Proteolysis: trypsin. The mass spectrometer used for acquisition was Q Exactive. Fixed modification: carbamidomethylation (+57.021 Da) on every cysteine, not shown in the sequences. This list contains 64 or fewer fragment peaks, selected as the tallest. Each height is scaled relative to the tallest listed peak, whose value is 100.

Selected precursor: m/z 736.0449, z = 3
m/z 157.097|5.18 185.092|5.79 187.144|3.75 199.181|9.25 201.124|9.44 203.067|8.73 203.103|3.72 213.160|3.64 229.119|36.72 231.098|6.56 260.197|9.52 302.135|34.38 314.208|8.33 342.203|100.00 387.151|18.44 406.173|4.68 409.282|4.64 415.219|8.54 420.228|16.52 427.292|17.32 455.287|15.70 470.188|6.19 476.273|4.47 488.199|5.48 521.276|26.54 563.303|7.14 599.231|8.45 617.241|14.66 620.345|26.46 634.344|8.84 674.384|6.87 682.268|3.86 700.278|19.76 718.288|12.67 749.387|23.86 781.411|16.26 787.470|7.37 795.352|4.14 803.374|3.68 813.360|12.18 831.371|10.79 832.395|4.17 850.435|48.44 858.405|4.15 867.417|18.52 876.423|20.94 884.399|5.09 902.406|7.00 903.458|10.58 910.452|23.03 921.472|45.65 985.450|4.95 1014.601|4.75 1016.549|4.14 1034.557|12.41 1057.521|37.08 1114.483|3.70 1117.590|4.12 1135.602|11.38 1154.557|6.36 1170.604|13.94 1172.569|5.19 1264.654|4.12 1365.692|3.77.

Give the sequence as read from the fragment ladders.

Precursor m/z 736.0449 at 3+ works out to 2205.113 Da neutral mass.

We read the y series from the C-terminus, starting from water plus a proton (19.018):
y2 260.197: +241.179 = perhaps K + L/I (order unknown)
y3 420.228: +160.031 = C(+57.02)
y4 521.276: +101.048 = T
y5 620.345: +99.069 = V
y6 749.387: +129.042 = E
y7 850.435: +101.048 = T
y8 921.472: +71.037 = A
y9 1034.557: +113.085 = L/I
y10 1135.602: +101.045 = T
y11 1264.654: +129.052 = E
y12 1365.692: +101.038 = T
Spacing between the final y ion and MH+: 840.43 = a stretch that the mass alone does not identify

b series read N-terminus first; origin at a proton (1.007):
b2 229.119: +228.112 = perhaps D + L/I, or E + V, or M + P (order unknown)
b3 342.203: +113.084 = L/I
b4 455.287: +113.084 = L/I
b(n) 1172.569: +717.282 = a stretch that the mass alone does not identify

From b 455.287, y 1365.692 and the neutral mass: 386.15 = a stretch that the mass alone does not identify

Partial sequence: (228.112 Da)LL(386.15 Da)TETLATEVTC(241.179 Da). Mass does not tell L from I, so L stands for either.

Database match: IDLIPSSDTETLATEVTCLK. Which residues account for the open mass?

- ID: calculated 228.111, observed 228.112
- PSSD: calculated 386.144, observed 386.15
- LK: calculated 241.179, observed 241.179
Calculated mass 2205.109 Da; observed 2205.113 Da.

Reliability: 0.99
Peak assignments:
157.097  PS-CO internal
185.092  PS internal
201.124  a2
203.103  TE-CO internal
229.119  b2
231.098  TE internal
260.197  y2
314.208  a3
342.203  b3
387.151  PSSD internal
420.228  y3
427.292  a4
455.287  b4
488.199  PSSDT internal
521.276  y4
617.241  PSSDTE internal
620.345  y5
749.387  y6
850.435  y7
867.417  y16-H2O^2
876.423  y16^2
903.458  y8-H2O
921.472  y8
1016.549  y9-H2O
1034.557  y9
1117.590  y10-H2O
1135.602  y10
1154.557  b11-H2O
1172.569  b11
1264.654  y11
1365.692  y12
Probable co-eluting peptide: SDVLFEFASSELK/2 at m/z 736.37, with b2 203.067, b3 302.135, b4 415.219, y4 476.273, y5 563.303, y6 634.344, y7 781.411, y8 910.452, y9 1057.521, y10 1170.604